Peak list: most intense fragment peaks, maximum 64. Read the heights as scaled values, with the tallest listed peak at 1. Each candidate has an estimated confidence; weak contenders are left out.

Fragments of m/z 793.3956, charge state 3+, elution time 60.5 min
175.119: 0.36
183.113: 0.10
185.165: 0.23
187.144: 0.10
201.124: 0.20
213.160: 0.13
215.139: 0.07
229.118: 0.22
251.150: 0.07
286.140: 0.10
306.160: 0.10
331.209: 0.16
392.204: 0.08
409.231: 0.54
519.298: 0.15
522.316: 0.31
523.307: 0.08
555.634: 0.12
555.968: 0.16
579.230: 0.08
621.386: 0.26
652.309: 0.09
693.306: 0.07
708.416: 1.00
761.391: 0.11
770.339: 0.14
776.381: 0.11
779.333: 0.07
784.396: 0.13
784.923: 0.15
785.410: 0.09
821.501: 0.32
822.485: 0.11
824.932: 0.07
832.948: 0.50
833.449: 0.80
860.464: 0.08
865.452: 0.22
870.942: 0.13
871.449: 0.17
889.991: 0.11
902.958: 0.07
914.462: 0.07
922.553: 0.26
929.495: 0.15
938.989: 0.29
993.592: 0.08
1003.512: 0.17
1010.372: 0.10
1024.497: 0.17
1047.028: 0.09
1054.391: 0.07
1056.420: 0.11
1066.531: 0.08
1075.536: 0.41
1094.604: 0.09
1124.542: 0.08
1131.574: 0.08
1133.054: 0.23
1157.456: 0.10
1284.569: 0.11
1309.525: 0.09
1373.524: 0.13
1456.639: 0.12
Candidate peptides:
1. LDGSEFSNRYDTATISVLPHR: 99%
Formula: C103H160N30O35 | Theoretical neutral mass: 2377.1662 Da | Precursor mass error: -0.5 ppm | Explained intensity: 55% | Bond coverage: 14 of 20 | Protein: RRM domain-containing protein (Esi_0053_0089, D8LPT5) | Residues: 248-268 | Species: Ectocarpus siliculosus
Ion assignments:
708.416: y6
409.231: y3
1075.536: y19^2+
175.119: y1
821.501: y7
522.316: y4
938.989: y16^2+
621.386: y5
922.553: y8
1133.054: y20^2+
185.165: int(VL-CO)
865.452: y15^2+
229.118: b2
201.124: a2
1003.512: y17^2+
770.339: b14-H2O^2+
213.160: int(VL)
1456.639: b13
187.144: int(TI-CO)
286.140: b3
1047.028: y18^2+
392.204: y3-NH3
993.592: y9
1066.531: y19-H2O^2+
1124.542: y20-NH3^2+
215.139: int(TI)
693.306: b12^2+

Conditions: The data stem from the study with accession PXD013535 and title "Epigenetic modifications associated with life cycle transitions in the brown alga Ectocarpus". The material is from Ectocarpus siliculosus. Recorded for this sample: strain: Ec32; material: histones from isolated nuclei; extract: acid-extracted histones, SDS-PAGE gel band, protease digest. The protease used was trypsin. Instrument and fragmentation method: Q Exactive HF-X, HCD.